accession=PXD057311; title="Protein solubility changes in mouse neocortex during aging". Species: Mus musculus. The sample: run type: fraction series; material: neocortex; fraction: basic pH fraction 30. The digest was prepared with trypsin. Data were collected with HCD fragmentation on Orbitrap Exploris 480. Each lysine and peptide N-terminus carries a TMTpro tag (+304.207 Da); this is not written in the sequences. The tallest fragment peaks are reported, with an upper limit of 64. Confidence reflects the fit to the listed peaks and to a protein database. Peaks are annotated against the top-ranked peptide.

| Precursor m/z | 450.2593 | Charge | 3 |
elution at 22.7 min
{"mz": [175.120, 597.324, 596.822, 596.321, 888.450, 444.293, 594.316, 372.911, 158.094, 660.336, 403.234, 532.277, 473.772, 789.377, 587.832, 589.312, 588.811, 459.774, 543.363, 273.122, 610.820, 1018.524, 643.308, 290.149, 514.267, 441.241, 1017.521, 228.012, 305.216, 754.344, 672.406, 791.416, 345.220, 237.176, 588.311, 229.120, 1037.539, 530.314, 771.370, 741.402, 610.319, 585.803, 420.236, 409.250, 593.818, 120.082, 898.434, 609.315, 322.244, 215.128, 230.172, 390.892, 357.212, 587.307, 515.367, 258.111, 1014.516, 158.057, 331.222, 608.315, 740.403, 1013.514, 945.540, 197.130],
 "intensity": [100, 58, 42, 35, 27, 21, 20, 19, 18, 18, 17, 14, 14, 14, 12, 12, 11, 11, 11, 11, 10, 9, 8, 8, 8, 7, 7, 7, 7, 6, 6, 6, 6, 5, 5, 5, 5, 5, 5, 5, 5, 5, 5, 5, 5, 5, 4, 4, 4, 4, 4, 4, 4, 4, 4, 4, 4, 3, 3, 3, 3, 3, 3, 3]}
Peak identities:
158.094 → y1-NH3
175.120 → y1
229.120 → internal VE
258.111 → internal EQ
273.122 → y2-NH3
290.149 → y2
305.216 → cleaved tag
345.220 → b3^2
403.234 → y3
409.250 → b4^2
473.772 → b5^2
514.267 → y4-H2O
530.314 → b6^2
532.277 → y4
543.363 → b2-NH3
587.832 → b7^2
643.308 → y5-NH3
660.336 → y5
672.406 → b3-NH3
771.370 → y6-H2O
789.377 → y6
888.450 → y7
Interpretation: RVEQELDR (confidence 0.99)
Mods: only the fixed ones
Formula: C50[13C]7H98N16[15N]2O19
Calculated monoisotopic mass: 1347.7431 Da
Explained intensity: 46%
Protein: N-acylglucosamine 2-epimerase (Renbp, P82343)
Order not fixed by the main ion series: none